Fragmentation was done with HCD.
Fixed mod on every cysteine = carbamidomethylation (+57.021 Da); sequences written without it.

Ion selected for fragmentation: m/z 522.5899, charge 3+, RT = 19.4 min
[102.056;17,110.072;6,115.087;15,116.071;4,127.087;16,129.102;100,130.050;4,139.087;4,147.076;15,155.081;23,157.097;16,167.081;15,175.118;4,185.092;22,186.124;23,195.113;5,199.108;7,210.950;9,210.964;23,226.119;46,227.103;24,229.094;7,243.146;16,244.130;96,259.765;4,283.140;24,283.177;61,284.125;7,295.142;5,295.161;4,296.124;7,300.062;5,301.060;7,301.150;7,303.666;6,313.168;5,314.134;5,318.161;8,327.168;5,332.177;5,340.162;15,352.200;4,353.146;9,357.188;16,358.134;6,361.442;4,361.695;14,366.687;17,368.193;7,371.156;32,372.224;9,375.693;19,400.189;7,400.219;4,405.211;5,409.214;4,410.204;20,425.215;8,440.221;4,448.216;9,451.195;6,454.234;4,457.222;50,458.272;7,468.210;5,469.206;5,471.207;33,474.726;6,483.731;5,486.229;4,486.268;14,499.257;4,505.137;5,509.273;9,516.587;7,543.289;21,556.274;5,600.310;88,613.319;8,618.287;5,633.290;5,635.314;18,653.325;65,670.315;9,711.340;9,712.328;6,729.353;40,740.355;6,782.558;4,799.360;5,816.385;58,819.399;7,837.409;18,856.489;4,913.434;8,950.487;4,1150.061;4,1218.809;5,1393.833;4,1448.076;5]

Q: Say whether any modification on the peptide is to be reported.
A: Yes. Mods: deamidation on Q10.

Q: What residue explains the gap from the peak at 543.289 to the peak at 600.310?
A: Measured gap 57.021 versus residue mass 57.021: a match to glycine (G).

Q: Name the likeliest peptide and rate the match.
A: PGKPEGSPSQ(+0.98)GGNKPQ
Est. probability: 99%
Competing matches: nothing close

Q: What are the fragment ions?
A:
| m/z | ion |
|---|---|
| 102.056 | immonium E |
| 127.087 | a2 |
| 130.050 | y1-NH3 |
| 147.076 | y1 |
| 155.081 | b2 |
| 157.097 | internal-SP-CO |
| 167.081 | internal-SP-H2O |
| 185.092 | internal-SP |
| 186.124 | internal-GK |
| 226.119 | y2-H2O |
| 227.103 | y2-NH3 |
| 229.094 | internal-GGN |
| 243.146 | internal-NK |
| 244.130 | y2 |
| 283.177 | b3 |
| 284.125 | internal-PEG |
| 296.124 | internal-PSQ(+0.98)-H2O |
| 314.134 | internal-PSQ(+0.98) |
| 318.161 | b7-H2O(2+) |
| 327.168 | b7(2+) |
| 357.188 | internal-GGNK |
| 358.134 | internal-Q(+0.98)GGN |
| 366.687 | b8-H2O(2+) |
| 371.156 | internal-PEGS |
| 372.224 | y3 |
| 375.693 | b8(2+) |
| 410.204 | b9-H2O(2+) |
| 448.216 | y9-H2O(2+) |
| 457.222 | y9(2+) |
| 468.210 | internal-PEGSP |
| 474.726 | b10-H2O(2+) |
| 483.731 | b10(2+) |
| 486.268 | y4 |
| 509.273 | b5 |
| 516.587 | prec-H2O(3+) |
| 543.289 | y5 |
| 600.310 | y6 |
| 633.290 | y13-H2O(2+) |
| 635.314 | b7-H2O |
| 653.325 | b7 |
| 712.328 | y7-NH3 |
| 729.353 | y7 |
| 799.360 | y8-NH3 |
| 816.385 | y8 |
| 819.399 | b9-H2O |
| 837.409 | b9 |
| 913.434 | y9 |

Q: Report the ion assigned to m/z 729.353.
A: Identity of m/z 729.353: y7 - the last 7 residues (QGGNKPQ), charge 1+.

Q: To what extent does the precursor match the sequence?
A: The calculated m/z is 522.5900, so the error is -0.2 ppm.

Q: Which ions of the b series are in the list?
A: b2, b3, b5, b7, b8, b9 and b10.

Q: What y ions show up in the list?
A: y1, y2, y3, y4, y5, y6, y7, y8 and y9.